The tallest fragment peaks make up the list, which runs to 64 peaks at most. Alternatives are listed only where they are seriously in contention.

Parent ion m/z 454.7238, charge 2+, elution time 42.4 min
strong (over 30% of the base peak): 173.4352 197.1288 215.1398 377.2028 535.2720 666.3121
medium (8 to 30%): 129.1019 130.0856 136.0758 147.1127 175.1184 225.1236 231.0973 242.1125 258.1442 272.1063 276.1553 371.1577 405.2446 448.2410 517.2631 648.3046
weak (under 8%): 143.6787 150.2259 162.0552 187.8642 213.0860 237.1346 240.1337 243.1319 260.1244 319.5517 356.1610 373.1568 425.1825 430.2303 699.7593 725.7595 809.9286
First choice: ELMSATEK (prob. 99%)
Modified residues: none
Mass error: +1.1 ppm
Share of listed intensity explained: 69%
Protein's organism: Mus musculus
Ion assignments: 147.1127 [y1] | 276.1553 [y2] | 377.2028 [y3] | 448.2410 [y4] | 535.2720 [y5] | 666.3121 [y6] | 243.1319 [b2] | 129.1019 [y1-H2O] | 130.0856 [y1-NH3] | 258.1442 [y2-H2O] | 430.2303 [y4-H2O] | 517.2631 [y5-H2O] | 648.3046 [y6-H2O] | 225.1236 [b2-H2O] | 356.1610 [b3-H2O] | 215.1398 [a2] | 213.0860 [internal TE-H2O] | 231.0973 [internal TE] | 242.1125 [internal SAT-H2O] | 260.1244 [internal SAT]

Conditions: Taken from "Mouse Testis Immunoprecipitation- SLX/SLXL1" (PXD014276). The sample was prepared from Mus musculus. Experimental condition: material: testis lysate; treatment: SLX/SLXL1 antibody immunoprecipitation. The digest was prepared with trypsin. How were the ions fragmented? By HCD.